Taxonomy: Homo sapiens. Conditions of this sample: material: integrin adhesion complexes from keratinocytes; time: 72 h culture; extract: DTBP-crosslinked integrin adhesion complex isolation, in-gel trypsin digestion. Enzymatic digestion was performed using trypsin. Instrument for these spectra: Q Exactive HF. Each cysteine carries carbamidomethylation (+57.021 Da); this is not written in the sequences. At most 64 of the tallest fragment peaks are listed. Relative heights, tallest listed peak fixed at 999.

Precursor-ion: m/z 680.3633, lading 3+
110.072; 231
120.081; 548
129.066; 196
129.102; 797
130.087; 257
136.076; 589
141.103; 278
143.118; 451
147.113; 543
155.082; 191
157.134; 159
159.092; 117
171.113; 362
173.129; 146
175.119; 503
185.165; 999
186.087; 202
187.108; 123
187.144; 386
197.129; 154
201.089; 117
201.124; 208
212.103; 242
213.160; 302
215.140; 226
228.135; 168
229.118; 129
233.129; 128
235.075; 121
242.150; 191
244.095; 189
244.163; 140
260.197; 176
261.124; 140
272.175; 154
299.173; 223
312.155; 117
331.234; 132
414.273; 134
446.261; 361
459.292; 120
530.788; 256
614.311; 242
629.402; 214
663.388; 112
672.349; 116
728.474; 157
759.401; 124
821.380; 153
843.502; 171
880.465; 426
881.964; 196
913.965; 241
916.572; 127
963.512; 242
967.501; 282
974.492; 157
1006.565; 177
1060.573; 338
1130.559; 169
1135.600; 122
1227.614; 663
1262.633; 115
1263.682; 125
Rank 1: IVSM[Oxidation]TLDKEYDVAVQAIK
How sure: confident
Lower-ranked matches: none
Chemical formula: C90H151N21O30S
Explained intensity: 36%
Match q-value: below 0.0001
From protein: Cohesin subunit SA-2 (STAG2, Q8N3U4)
Position in protein: 375-392
Protein's organism: Homo sapiens
Observed mass: 2038.068 Da
Identified fragments:
129.102 y1-18
130.087 y1-17
136.076 Imm-Y
147.113 y1
185.165 a2
213.160 b2
260.197 y2
299.173 int AVQ
331.234 y3
459.292 y4
629.402 y6
728.474 y7
843.502 y8
881.964 y16-64^2
913.965 y16^2
963.512 y17^2
1006.565 y9
1135.600 y10
1263.682 y11